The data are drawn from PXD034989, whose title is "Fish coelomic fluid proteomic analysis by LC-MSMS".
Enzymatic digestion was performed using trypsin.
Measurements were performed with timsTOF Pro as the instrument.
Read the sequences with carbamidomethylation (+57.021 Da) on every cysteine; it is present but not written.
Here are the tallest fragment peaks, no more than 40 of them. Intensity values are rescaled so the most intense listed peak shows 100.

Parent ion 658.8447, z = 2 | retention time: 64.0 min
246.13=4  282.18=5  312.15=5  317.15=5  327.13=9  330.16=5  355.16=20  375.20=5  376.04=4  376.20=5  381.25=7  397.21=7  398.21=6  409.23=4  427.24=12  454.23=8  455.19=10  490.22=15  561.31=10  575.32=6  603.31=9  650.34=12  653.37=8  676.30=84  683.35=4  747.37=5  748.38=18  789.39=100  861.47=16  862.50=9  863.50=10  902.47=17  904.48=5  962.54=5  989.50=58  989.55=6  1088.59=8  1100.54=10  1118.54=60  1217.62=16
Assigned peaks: 375.20 = y3 +AER | 490.22 = y4 +D | 676.30 = y5 +W | 789.39 = y6 +L | 902.47 = y7 +L | 989.50 = y8 +S | 1118.54 = y9 +E | 1217.62 = y10 +V | 1100.54 = y9-H2O | 397.21 = b4-H2O | 650.34 = parent-NH3++ | 330.16 = int(ESL)
Candidate peptides: {"VVESLLWDAER": "firm, 99%"}
Mass error: -1.8 ppm
Bonds covered: 8 of 10
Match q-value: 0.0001
Observed mass: 1315.675 Da
Residues the ladder does not order: A9-R11